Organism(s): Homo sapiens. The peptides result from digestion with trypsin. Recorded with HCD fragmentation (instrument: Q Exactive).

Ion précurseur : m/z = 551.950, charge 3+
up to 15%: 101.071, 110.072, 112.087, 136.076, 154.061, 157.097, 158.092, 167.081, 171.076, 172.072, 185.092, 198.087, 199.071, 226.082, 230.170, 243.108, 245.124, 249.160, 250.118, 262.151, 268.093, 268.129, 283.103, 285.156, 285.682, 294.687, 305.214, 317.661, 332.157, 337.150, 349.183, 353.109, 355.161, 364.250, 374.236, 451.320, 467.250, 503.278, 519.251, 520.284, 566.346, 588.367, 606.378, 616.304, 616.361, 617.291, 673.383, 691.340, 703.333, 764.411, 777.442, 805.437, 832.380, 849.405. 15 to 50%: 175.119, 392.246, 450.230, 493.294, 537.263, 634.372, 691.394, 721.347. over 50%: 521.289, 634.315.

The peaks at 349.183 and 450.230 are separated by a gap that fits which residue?
Difference 101.047, in line with threonine (T) (residue mass 101.048).

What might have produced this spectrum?
(tmtpro)-SELGNQSPSTSSR, 0.99

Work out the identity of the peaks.
101.07 -> Q immonium, 112.09 -> R-NH3 immonium, 157.10 -> int. SP-CO, 158.09 -> y1-NH3, 167.08 -> int. SP-H2O, 172.07 -> int. GN, 175.12 -> y1, 185.09 -> int. SP, 243.11 -> int. NQ, 245.12 -> y2-NH3, 262.15 -> y2, 285.16 -> int. LGN, 305.21 -> intact tag, 317.66 -> y6^2+, 332.16 -> y3-NH3, 349.18 -> y3, 364.25 -> a1, 392.25 -> b1, 450.23 -> y4, 493.29 -> a2, 503.28 -> b2-H2O, 519.25 -> y5-H2O, 521.29 -> b2, 537.26 -> y5, 606.38 -> a3, 616.30 -> y6-H2O, 616.36 -> b3-H2O, 617.29 -> y6-NH3, 634.32 -> y6, 634.37 -> b3, 673.38 -> b4-H2O, 691.39 -> b4, 703.33 -> y7-H2O, 721.35 -> y7, 777.44 -> a5, 805.44 -> b5, 832.38 -> y8-NH3, 849.41 -> y8

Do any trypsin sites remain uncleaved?
None.

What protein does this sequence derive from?
Torsin-1A-interacting protein 1 (TOR1AIP1, Q5JTV8), residues 309 to 321.

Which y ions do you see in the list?
y1, y2, y3, y4, y5, y6, y7 and y8.

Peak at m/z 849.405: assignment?
The identity of the m/z 849.405 peak is y8: the last 8 residues (QSPSTSSR), charge 1+.